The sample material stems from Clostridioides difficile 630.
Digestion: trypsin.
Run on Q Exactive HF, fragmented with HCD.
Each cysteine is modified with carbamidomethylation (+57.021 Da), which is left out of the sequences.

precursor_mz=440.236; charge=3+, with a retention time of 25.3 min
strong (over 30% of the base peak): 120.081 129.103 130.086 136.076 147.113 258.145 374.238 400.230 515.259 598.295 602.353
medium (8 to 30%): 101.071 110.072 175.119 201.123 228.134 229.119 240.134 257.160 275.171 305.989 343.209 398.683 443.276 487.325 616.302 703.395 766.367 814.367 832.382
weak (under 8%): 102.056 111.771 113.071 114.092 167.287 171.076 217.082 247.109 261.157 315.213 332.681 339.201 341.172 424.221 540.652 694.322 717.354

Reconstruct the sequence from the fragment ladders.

With m/z 440.236 and charge 3+, the precursor has a neutral mass of 1317.686 Da.

y ladder as read from the C-terminus, with water plus a proton (19.018) as the base:
y1 147.113: +128.095 = K
y2 275.171: +128.058 = Q
y3 374.238: +99.067 = V
y4 487.325: +113.087 = L/I
y5 602.353: +115.028 = D
y6 703.395: +101.042 = T
Subtracting the last y ion from MH+: 615.30 = a gap (residues unknown)

For the b series, read from the N-terminus and start from a proton (1.007):
b ion 343.209: +342.202 = a gap (residues unknown)
b ion 400.230: +57.021 = G
b ion 515.259: +115.029 = D
b ion 616.302: +101.043 = T
b ion 717.354: +101.052 = T
b ion 832.382: +115.028 = D

These singly charged ions give only part of the sequence: (342.202 Da)GDTTDLVQK. Leu and Ile weigh the same, so both are written L.

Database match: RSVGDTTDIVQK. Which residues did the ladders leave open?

The gap of 342.202 is RSV, calculated 342.202.
The whole peptide comes to 1317.689 Da, against 1317.686 measured.

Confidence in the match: 99%
Fragment annotation:
- Imm-Q, 101.071
- y1-H2O, 129.103
- y1-NH3, 130.086
- y1, 147.113
- int. DI-CO, 201.123
- int. DT, 217.082
- int. VQ, 228.134
- int. DI, 229.119
- y2-H2O, 257.160
- y2-NH3, 258.145
- y2, 275.171
- a3, 315.213
- b3, 343.209
- y3, 374.238
- b4, 400.230
- y4, 487.325
- b5, 515.259
- b6-H2O, 598.295
- y5, 602.353
- b6, 616.302
- y6, 703.395
- b7, 717.354
- b8-H2O, 814.367
- b8, 832.382